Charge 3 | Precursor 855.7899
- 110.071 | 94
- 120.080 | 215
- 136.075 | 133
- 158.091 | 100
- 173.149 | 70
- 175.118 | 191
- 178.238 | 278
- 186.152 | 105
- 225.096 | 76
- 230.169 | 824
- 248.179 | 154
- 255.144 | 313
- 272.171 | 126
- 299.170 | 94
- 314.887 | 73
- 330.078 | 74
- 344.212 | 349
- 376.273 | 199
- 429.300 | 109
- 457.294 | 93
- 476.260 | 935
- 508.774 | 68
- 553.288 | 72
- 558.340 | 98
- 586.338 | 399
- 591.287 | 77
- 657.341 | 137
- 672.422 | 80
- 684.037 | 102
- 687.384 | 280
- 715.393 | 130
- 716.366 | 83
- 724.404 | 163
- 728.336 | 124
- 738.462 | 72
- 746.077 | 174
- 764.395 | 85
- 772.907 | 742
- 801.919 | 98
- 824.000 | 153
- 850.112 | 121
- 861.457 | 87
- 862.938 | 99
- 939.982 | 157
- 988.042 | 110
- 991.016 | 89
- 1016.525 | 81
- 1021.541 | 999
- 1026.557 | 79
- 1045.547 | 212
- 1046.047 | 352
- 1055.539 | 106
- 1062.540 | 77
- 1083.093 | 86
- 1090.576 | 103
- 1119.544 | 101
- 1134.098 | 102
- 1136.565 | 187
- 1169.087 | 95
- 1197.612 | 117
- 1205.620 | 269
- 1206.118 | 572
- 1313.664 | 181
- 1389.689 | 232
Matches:
- [TMT6plex]-NLETPQC[Carbamidomethyl]K[TMT6plex]N[Deamidated]GFLLDGFPR: 99%
Mods: a TMT 6/10/11-plex tag on the N-terminus, carbamidomethylation on C7, a TMT 6/10/11-plex tag on K8 and deamidation on N9
Elemental formula: C109[13C]8H183N27[15N]2O33S
Calculated mass: 2564.3463 Da
Share of listed intensity explained: 59%
Bonds covered: 10 of 17
Species: Felis catus
Order not shown by the fragments: P5-K8, G10-L13, G15-F16
What each peak is:
m/z 120.080: F immonium
m/z 158.091: y1-17
m/z 175.118: y1
m/z 230.169: intact tag
m/z 255.144: y2-17
m/z 272.171: y2
m/z 344.212: b1
m/z 429.300: a2
m/z 457.294: b2
m/z 476.260: y4
m/z 558.340: a3
m/z 586.338: b3
m/z 591.287: y5
m/z 687.384: b4
m/z 715.393: b8^2
m/z 764.395: b9-17^2
m/z 772.907: b9^2
m/z 850.112: precursor-17^3
m/z 939.982: y14^2
m/z 988.042: b13^2
m/z 1021.541: y9
m/z 1045.547: b14^2
m/z 1046.047: b14^2 isotope
m/z 1119.544: y10-17
m/z 1136.565: y10

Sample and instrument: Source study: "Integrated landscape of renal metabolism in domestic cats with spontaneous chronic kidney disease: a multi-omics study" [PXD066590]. Species sampled: Felis catus. The protease used was trypsin. Spectra were acquired on Orbitrap Fusion Lumos.